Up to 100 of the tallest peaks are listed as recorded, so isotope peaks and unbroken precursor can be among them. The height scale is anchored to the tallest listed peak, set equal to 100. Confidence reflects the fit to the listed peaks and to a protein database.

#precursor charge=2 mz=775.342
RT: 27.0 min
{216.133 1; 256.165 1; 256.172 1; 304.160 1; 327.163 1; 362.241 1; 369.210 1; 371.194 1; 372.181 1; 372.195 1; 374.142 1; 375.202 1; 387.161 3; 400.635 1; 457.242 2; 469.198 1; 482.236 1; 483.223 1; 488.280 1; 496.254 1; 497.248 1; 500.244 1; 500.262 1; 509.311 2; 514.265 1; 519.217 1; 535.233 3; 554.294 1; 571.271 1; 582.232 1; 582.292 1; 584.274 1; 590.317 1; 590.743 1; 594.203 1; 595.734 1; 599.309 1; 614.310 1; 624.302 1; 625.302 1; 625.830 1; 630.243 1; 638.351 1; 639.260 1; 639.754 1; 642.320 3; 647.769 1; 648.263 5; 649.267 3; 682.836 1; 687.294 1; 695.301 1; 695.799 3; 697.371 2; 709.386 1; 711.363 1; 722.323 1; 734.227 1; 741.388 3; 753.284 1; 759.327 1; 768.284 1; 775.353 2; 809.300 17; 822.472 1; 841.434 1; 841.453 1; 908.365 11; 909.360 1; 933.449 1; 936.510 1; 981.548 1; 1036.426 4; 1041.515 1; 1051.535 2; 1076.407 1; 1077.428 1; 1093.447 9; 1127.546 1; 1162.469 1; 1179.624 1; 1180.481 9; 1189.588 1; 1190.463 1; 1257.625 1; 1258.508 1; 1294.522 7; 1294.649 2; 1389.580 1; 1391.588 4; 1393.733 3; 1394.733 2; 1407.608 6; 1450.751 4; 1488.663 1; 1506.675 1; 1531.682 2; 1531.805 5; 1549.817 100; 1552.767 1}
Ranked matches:
1. (carb)-VINSGQVC(cam)NC(cam)AER	probable
Mods: carbamylation on the N-terminus, carbamidomethylation on C8 and carbamidomethylation on C10
Monoisotopic mass: 1548.6773 Da
Share of listed intensity explained: 33%
Backbone bonds with an ion: 10 of 12
Source protein: Lactaldehyde dehydrogenase (aldA, P25553)
Location: 278-290
Organism: Escherichia coli
Neutral mass: 1548.669 Da
Residues the ladder does not order: C8-N9, E12-R13
Explained peaks:
y2: 304.160
y3: 375.202
y4: 535.233
y6: 809.300
y7: 908.365
y8: 1036.426
y9: 1093.447
y10: 1180.481
y10++: 590.743
y11: 1294.522
y11++: 647.769
y12: 1407.608
b2: 256.165
b4: 457.242
b5: 514.265
b6: 642.320
b7: 741.388
y10-H2O: 1162.469
y10-NH3++: 582.232
y11-NH3++: 639.260
y12-H2O: 1389.580
y12-H2O++: 695.301
y12-NH3++: 695.799
b5-H2O: 496.254
b6-H2O: 624.302
int. NSGQ: 387.161
b6-H2O iso1: 625.302

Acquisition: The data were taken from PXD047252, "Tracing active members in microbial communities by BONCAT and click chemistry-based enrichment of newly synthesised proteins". The study covers Saccharomyces cerevisiae and Escherichia coli str. K-12 substr. W3110. Sample conditions: extract: newly synthesised protein eluate (amino acid-blocked streptavidin beads). Proteins were digested with trypsin. Instrument for these spectra: Bruker Daltonics timsTOF series.